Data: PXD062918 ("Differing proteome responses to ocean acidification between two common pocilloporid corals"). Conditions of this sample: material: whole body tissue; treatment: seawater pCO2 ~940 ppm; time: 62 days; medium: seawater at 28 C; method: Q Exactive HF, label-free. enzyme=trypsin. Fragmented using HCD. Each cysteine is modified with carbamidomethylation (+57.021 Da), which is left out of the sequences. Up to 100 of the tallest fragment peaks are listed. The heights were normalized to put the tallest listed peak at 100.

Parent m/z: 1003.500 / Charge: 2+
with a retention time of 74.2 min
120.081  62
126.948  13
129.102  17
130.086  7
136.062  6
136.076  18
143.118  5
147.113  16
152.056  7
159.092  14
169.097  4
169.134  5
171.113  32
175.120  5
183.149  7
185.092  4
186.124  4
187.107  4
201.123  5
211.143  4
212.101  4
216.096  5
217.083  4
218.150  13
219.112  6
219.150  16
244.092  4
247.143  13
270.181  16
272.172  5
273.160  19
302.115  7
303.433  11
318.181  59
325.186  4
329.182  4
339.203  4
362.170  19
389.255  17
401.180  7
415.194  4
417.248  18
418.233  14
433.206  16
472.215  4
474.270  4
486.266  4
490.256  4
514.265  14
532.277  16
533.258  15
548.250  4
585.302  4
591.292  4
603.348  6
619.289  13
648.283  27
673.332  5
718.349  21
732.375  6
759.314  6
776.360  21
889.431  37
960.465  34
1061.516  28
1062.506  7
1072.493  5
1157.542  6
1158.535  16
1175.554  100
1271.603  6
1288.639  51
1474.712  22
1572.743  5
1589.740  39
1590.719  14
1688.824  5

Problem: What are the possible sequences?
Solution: VAFVDWINTALQDDAEAK 0.99

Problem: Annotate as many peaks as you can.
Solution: Imm-F = 120.081, y1-H2O = 129.102, y1-NH3 = 130.086, a2 = 143.118, y1 = 147.113, Imm-W = 159.092, b2 = 171.113, y2-NH3 = 201.123, internal NT = 216.096, y2 = 218.150, internal AF = 219.112, internal FV-CO = 219.150, internal QD = 244.092, internal FV = 247.143, internal DW = 302.115, b3 = 318.181, y3-H2O = 329.182, internal FVD = 362.170, a4 = 389.255, internal VDW = 401.180, b4 = 417.248, y4 = 418.233, internal AFVD = 433.206, y9-NH3(2+) = 472.215, b5-H2O = 514.265, b5 = 532.277, y5 = 533.258, internal FVDW = 548.250, y6 = 648.283, b6 = 718.349, y7-NH3 = 759.314, y8 = 889.431, y9 = 960.465, y10 = 1061.516, y11-H2O = 1157.542, y11-NH3 = 1158.535, y11 = 1175.554, y12-NH3 = 1271.603, y12 = 1288.639, y13 = 1474.712, y14 = 1589.740, y15 = 1688.824

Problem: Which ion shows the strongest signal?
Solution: m/z 1175.554 is identified as y11, representing the last 11 residues (NTALQDDAEAK), charge 1+.

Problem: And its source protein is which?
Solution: Plastin-3 (PLS3, A0A2B4SPX6), residues 926 to 943.